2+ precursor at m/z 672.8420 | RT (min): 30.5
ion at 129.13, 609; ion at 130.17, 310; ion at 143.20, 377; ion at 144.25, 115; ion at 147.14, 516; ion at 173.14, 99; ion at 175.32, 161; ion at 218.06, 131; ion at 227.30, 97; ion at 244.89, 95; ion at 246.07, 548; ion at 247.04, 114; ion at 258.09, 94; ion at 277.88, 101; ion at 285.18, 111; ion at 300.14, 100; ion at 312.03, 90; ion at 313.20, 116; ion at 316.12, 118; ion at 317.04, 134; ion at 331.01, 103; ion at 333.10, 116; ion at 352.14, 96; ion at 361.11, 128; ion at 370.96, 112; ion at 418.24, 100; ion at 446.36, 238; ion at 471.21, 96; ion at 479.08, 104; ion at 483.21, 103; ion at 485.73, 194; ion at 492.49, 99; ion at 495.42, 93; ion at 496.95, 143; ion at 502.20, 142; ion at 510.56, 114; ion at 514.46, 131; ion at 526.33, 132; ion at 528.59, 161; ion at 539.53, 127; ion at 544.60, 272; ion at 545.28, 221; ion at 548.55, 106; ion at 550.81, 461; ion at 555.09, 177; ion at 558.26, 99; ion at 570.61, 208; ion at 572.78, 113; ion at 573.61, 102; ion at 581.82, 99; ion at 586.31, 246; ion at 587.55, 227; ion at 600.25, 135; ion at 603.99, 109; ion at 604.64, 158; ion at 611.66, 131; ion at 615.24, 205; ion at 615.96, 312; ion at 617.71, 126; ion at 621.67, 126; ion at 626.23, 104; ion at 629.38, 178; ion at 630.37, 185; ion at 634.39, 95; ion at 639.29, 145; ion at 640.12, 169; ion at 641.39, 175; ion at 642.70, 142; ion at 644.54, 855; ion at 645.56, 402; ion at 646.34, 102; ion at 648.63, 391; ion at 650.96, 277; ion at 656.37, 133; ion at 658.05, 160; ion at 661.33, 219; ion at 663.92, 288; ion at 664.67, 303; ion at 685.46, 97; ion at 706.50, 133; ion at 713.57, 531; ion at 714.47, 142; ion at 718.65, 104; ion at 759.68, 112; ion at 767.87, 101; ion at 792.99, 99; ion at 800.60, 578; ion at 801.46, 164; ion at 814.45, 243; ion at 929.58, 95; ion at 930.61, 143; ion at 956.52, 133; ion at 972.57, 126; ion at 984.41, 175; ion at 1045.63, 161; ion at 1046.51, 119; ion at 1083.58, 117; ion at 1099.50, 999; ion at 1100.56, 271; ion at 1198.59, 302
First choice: LSGSADAPTVEAAR (prob. 0.99)
Modifications: none
Formula: C55H93N17O22
Theoretical neutral mass: 1343.6681 Da
Share of listed intensity explained: 22%
Protein match: Uncharacterized protein (Mchl_1677, B7KTL3)
Location: 113-126
Protein's organism: Methylorubrum extorquens
Assigned peaks: 173.14 = a2, 246.07 = y2, 258.09 = b3, 300.14 = y3-NH3, 317.04 = y3 or a4, 446.36 = y4, 545.28 = y5, 663.92 = prec-H2O^2, 664.67 = prec-NH3^2, 800.60 = b9, 801.46 = b9 iso1, 814.45 = y8, 929.58 = y9, 1099.50 = b12, 1100.56 = b12 iso1

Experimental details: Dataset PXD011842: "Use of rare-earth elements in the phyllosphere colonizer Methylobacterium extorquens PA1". The sample originates from Methylorubrum extorquens PA1. The sample: strain: PA1; material: bacterial cells. enzyme=trypsin. MS/MS on Orbitrap Fusion, fragmentation by HCD. Expect fragment mass errors of up to 0.5 m/z.